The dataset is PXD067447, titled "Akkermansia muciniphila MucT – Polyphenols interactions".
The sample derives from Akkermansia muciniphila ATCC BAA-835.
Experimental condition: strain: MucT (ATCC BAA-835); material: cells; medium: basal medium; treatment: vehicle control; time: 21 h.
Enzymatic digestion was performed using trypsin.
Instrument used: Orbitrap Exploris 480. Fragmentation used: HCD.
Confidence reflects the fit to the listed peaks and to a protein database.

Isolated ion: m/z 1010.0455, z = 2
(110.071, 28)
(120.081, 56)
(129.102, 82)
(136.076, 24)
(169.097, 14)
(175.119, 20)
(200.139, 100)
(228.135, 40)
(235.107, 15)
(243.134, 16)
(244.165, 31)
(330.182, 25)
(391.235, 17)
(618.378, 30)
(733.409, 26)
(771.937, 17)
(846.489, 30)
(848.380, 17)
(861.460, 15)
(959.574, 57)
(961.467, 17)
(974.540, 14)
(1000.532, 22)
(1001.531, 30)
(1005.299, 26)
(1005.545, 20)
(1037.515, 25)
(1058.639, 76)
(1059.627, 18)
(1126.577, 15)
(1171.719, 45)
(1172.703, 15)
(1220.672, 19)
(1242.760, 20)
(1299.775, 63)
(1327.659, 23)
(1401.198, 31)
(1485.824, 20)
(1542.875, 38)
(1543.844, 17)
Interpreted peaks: 175.119 [y1], 618.378 [y5], 733.409 [y6], 846.489 [y7], 959.574 [y8], 1058.639 [y9], 1171.719 [y10], 1242.760 [y11], 1299.775 [y12], 1485.824 [y14], 1542.875 [y15], 771.937 [y15^2+], 235.107 [b2], 848.380 [b9], 961.467 [b10], 330.182 [b3-H2O], 1001.531 [p-NH3^2+], 243.134 [int. LE], 120.081 [immonium F]
First choice: FSLEGGEGAIVLLDAMIKR (90%)
Precursor error: -5.2 ppm; Intensity explained: 51%; Species: Akkermansia muciniphila; Neutral mass: 2018.076 Da